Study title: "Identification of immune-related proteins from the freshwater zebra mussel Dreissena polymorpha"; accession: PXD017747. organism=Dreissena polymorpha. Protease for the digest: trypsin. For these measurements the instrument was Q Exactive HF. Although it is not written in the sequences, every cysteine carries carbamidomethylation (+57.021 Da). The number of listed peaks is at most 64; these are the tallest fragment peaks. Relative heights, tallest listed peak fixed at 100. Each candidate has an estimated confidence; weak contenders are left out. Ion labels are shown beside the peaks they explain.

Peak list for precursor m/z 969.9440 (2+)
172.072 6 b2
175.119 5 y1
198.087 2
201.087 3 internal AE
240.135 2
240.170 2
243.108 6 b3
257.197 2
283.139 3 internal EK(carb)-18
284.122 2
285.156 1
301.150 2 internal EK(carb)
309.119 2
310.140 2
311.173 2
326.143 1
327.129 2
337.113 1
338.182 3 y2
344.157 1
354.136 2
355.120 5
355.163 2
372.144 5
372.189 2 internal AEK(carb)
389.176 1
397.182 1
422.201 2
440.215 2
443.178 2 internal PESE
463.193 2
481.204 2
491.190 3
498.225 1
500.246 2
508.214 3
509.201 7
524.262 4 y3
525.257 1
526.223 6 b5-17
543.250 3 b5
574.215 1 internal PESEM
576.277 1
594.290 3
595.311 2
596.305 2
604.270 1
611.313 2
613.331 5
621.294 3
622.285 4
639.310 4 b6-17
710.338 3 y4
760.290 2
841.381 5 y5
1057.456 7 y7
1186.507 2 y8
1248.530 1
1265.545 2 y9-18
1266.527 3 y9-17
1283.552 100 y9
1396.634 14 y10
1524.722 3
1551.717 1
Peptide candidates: {"GNAEK(carb)IPESEMWWYR": "90%"}
Monoisotopic mass: 1937.8730 Da; Bonds covered: 11 of 14; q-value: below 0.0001; Protein's organism: Dreissena polymorpha